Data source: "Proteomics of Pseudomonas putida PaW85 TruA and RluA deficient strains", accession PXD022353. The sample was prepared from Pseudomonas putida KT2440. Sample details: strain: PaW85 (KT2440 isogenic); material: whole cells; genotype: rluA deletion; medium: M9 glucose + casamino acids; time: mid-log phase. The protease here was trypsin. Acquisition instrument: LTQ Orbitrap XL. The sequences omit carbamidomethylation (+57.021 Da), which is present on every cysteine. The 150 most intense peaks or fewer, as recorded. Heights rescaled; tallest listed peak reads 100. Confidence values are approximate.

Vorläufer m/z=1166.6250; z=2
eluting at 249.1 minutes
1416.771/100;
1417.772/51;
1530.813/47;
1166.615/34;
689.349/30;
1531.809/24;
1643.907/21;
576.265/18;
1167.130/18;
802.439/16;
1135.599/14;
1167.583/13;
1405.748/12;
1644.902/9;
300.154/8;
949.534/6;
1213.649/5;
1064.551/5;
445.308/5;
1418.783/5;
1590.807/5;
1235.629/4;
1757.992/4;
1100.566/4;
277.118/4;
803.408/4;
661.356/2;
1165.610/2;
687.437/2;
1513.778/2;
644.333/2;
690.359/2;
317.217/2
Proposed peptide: GIEFELLNPALADFDLEKLGK
Estimated confidence: very high
Competing matches: none
Modified residues: none | Elemental formula: C108H170N24O33 | Mass error: -0.3 ppm | Share of listed intensity explained: 78% | Backbone bonds with an ion: 11 of 20
Peak identities:
y3: 317.217
y4: 445.308
y6: 687.437
y8: 949.534
y9: 1064.551
y10: 1135.599
y13: 1416.771
y14: 1530.813
y15: 1643.907
b3: 300.154
b5: 576.265
b6: 689.349
b7: 802.439
b14-17: 1513.778
a6: 661.356
internal EF: 277.118
b6 M+1: 690.359
y13 M+1: 1417.772
y13 M+2: 1418.783
y14 M+1: 1531.809
y15 M+1: 1644.902